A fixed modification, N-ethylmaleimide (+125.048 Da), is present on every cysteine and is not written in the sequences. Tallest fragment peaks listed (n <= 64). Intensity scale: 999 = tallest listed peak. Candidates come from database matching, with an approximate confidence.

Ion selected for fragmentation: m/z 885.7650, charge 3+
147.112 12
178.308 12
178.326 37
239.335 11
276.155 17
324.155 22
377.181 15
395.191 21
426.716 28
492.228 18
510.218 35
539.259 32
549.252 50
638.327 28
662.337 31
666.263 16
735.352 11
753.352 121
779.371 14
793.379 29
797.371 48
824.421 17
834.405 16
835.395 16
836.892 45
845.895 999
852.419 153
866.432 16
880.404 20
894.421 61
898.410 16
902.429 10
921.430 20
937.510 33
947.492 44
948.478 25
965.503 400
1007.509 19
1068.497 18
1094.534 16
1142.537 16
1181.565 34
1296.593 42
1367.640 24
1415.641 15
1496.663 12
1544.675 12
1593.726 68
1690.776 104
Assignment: HSNSLVDVLPPEADSSITMLGSEEK - 99%
Modified residues: none | Calculated monoisotopic mass: 2654.2745 Da | Backbone bonds with an ion: 19 of 24 | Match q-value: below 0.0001 | Precursor neutral mass: 2654.273 Da | Residues the ladder does not order: H1-L5, S22-E23
Fragment assignments:
  147.112 y1+
  276.155 y2+
  324.155 int PPE
  377.181 b7++
  395.191 int PPEA
  426.716 b8++
  492.228 y4+
  510.218 int PPEAD
  539.259 b5+
  549.252 y5+
  638.327 b6+
  662.337 y6+
  735.352 b7-H2O+
  753.352 b7+
  793.379 y7+
  797.371 y15++
  824.421 a8+
  834.405 b8-H2O+
  835.395 b8-NH3+
  836.892 y16-H2O++
  845.895 y16++
  852.419 b8+
  894.421 y8+
  902.429 y17++
  937.510 a9+
  947.492 b9-H2O+
  948.478 b9-NH3+
  965.503 b9+
  1007.509 y9+
  1094.534 y10+
  1181.565 y11+
  1296.593 y12+
  1367.640 y13+
  1496.663 y14+
  1593.726 y15+
  1690.776 y16+

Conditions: Species in the dataset: Yarrowia lipolytica and Rhodotorula toruloides. The peptides come from proteins digested with trypsin. Fragment ions were generated by HCD.